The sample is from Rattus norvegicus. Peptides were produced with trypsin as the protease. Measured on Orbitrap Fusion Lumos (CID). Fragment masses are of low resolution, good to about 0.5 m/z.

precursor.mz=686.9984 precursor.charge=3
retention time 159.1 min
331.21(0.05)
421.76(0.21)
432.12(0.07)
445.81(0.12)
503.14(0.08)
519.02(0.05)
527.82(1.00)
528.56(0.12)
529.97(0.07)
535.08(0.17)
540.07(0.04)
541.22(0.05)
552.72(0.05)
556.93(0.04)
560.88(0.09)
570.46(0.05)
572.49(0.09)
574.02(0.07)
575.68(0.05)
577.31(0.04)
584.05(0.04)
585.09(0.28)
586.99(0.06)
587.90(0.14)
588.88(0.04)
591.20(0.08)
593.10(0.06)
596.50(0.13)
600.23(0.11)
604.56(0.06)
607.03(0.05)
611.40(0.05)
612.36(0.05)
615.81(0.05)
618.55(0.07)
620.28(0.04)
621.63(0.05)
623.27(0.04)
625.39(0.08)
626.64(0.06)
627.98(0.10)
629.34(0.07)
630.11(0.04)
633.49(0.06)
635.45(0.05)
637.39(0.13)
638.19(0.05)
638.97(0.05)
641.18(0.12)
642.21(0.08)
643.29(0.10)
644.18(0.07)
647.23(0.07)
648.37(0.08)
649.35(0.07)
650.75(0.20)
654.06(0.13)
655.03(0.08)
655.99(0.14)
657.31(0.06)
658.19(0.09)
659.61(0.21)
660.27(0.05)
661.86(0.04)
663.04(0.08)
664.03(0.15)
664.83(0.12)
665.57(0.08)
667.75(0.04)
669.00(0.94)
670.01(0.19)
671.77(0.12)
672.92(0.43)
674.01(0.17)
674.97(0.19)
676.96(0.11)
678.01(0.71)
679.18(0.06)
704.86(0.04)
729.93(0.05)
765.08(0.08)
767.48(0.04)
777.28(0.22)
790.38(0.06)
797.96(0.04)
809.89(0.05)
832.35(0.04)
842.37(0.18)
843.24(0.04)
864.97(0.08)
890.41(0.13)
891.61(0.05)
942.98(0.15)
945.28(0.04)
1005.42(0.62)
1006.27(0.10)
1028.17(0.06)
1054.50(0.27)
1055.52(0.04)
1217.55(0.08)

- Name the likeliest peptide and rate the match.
    (tmt)-AMESELDPDPEGDLGVR (prob. 99%)

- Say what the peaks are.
  331.21 [y3], 421.76 [y8++], 432.12 [b2], 527.82 [y10++], 541.22 [y5-H2O], 585.09 [y11++], 600.23 [b9-H2O++], 648.37 [b4], 777.28 [b5], 842.37 [y8], 843.24 [y8 iso1], 864.97 [b14++], 890.41 [b6], 942.98 [b16++], 1005.42 [b7], 1006.27 [b7 iso1], 1054.50 [y10], 1055.52 [y10 iso1], 1217.55 [b9]